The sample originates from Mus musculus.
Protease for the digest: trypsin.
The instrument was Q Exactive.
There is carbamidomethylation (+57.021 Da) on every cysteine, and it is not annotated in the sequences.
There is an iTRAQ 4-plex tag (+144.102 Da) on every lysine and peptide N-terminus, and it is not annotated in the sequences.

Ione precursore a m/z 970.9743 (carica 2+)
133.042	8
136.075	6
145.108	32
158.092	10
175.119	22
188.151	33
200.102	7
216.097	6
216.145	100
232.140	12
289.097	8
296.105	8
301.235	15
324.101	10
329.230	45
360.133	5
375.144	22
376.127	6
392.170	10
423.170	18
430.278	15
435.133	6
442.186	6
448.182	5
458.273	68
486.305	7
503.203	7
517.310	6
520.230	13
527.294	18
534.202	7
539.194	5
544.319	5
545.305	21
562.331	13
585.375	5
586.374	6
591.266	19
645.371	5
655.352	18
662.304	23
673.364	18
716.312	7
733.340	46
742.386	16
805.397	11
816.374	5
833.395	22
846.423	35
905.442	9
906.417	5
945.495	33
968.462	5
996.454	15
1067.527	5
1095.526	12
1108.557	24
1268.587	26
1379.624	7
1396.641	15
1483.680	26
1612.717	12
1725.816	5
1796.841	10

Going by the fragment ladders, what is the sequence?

The precursor appears at m/z 970.9743 with charge 2+; its neutral mass is 1939.934 Da.

The y ions, taken from the C-terminus, build up from water plus a proton (19.018):
y1 175.119: +156.101 = R
y2 232.140: +57.021 = G
y3 392.170: +160.030 = C(+57.02)
y4 520.230: +128.060 = Q
y5 591.266: +71.036 = A
y6 662.304: +71.038 = A
y7 733.340: +71.036 = A
y8 846.423: +113.083 = L/I
y9 945.495: +99.072 = V
y10 1108.557: +163.062 = Y
y11 1268.587: +160.030 = C(+57.02)
y12 1396.641: +128.054 = Q
y13 1483.680: +87.039 = S
y14 1612.717: +129.037 = E
y15 1725.816: +113.099 = L/I
Step from the last y ion to MH+: 215.13 = A with the terminal +144.10

b series, read from the N-terminus, beginning at a proton (1.007):
b1 216.145: +215.138 = A with the terminal +144.10
b2 329.230: +113.085 = L/I
b3 458.273: +129.043 = E
b4 545.305: +87.032 = S
b5 673.364: +128.059 = Q
b6 833.395: +160.031 = C(+57.02)
b7 996.454: +163.059 = Y
b8 1095.526: +99.072 = V

Sequence matched: AIESQCYVIAAAQCGR (theoretical mass 1939.937 Da). The ladders do not distinguish L from I.

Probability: 99%
Explained peaks: 216.145 = b1 | 458.273 = b3 | 733.340 = y7 | 329.230 = b2 | 846.423 = y8 | 188.151 = a1 | 945.495 = y9 | 145.108 = intact tag | 1483.680 = y13 | 1268.587 = y11 | 1108.557 = y10 | 662.304 = y6 | 375.144 = y3-NH3 | 175.119 = y1 | 833.395 = b6 | 545.305 = b4 | 591.266 = y5 | 673.364 = b5 | 423.170 = CYV internal | 527.294 = b4-H2O | 655.352 = b5-H2O | 301.235 = a2 | 430.278 = a3 | 996.454 = b7 | 1396.641 = y12 | 520.230 = y4 | 1612.717 = y14 | 232.140 = y2 | 1095.526 = b8 | 805.397 = a6 | 158.092 = y1-NH3 | 392.170 = y3 | 324.101 = CY internal | 289.097 = QC internal | 133.042 = C(cam) immonium | 296.105 = CY-CO internal | 1379.624 = y12-NH3 | 503.203 = y4-NH3 | 716.312 = y7-NH3 | 200.102 = AQ internal | 136.075 = Y immonium | 517.310 = a4 | 376.127 = SQC internal | 216.097 = SQ internal | 968.462 = a7 | 1725.816 = y15 | 645.371 = a5 | 816.374 = b6-NH3 | 360.133 = AQC internal | 539.194 = SQCY internal | 1067.527 = a8